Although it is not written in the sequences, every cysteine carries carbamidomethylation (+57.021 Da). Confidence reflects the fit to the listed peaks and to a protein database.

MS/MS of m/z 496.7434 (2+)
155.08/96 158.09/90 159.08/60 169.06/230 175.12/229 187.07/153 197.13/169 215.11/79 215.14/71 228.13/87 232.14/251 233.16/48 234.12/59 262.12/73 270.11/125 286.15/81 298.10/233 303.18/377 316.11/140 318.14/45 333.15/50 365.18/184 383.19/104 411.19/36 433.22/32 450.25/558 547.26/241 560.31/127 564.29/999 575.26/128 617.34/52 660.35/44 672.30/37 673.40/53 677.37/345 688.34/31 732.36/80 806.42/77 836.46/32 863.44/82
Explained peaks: 158.09 -> y1-NH3; 159.08 -> a2; 169.06 -> b2-H2O; 175.12 -> y1; 187.07 -> b2; 215.11 -> y2-NH3; 228.13 -> int IN; 232.14 -> y2; 234.12 -> int NF-CO; 262.12 -> int NF; 286.15 -> y3-NH3; 298.10 -> b3-H2O; 303.18 -> y3; 316.11 -> b3; 333.15 -> int NFA; 411.19 -> b4-H2O; 433.22 -> y4-NH3; 450.25 -> y4; 547.26 -> y5-NH3; 564.29 -> y5; 660.35 -> y6-NH3; 672.30 -> b6-H2O; 677.37 -> y6; 806.42 -> y7; 863.44 -> y8
Ranking:
- EGEINFAGR (prob. 99%)
Mods: none | Elemental formula: C42H65N13O15 | Theoretical neutral mass: 991.4723 Da | Intensity explained: 78% | Cleavages seen: 8 of 8 | From protein: Peptide/nickel/opine uptake family ABC transporter, ATP-binding protein (SPO2998, Q5LP52) | Position in protein: 334-342 | Order not fixed by the main ion series: none

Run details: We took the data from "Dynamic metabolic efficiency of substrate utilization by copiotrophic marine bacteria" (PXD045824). Species in the dataset: Alteromonas macleodii and Ruegeria pomeroyi DSS-3. Digestion: trypsin. The instrument used was Orbitrap Fusion.